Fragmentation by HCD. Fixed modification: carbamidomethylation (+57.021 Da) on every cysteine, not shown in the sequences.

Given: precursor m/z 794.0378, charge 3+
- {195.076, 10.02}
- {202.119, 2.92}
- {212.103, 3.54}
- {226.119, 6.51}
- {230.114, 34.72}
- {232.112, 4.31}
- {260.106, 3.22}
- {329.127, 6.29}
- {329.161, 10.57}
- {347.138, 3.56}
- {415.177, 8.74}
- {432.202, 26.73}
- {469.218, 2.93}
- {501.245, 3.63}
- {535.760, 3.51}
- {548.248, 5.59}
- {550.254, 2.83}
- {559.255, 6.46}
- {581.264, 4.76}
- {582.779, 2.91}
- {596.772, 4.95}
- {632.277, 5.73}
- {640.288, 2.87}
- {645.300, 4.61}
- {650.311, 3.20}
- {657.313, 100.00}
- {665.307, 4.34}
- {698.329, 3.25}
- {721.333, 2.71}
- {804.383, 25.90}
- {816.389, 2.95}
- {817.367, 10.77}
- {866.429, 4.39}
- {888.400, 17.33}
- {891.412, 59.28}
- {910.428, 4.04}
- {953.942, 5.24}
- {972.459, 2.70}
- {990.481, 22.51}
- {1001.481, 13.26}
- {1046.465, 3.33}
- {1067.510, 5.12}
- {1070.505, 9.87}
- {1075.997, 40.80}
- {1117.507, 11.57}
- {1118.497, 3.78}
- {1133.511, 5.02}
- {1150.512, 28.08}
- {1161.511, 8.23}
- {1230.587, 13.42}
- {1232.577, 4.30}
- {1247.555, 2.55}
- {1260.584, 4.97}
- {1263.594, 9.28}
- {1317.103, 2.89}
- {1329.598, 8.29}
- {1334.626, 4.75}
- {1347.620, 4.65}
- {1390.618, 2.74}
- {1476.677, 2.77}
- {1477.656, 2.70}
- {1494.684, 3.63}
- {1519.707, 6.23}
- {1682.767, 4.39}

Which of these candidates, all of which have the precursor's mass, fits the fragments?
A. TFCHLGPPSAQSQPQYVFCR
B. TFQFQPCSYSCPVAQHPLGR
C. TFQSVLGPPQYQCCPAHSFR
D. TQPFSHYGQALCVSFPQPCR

The answer is D, TQPFSHYGQALCVSFPQPCR. b and y ions with a match: 1 for A, 1 for B, 0 for C and 21 for D.

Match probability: 99%
What each peak is: 432.202 = y3 | 657.313 = y5 | 329.161 = y5 2+ | 804.383 = y6 | 891.412 = y7 | 990.481 = y8 | 1150.512 = y9 | 1263.594 = y10 | 1334.626 = y11 | 1519.707 = y13 | 1682.767 = y14 | 910.428 = y15 2+ | 953.942 = y16 2+ | 1075.997 = y18 2+ | 230.114 = b2 | 698.329 = b6 | 1046.465 = b9 | 1117.507 = b10 | 559.255 = b10 2+ | 1230.587 = b11 | 1390.618 = b12 | 415.177 = y3-NH3 | 640.288 = y5-NH3 | 212.103 = b2-H2O | 550.254 = b10-H2O 2+ | 202.119 = a2 | 226.119 = int. QP | 232.112 = int. CV-CO | 260.106 = int. CV | 329.127 = int. CVS-H2O | 347.138 = int. CVS | 469.218 = int. PFSH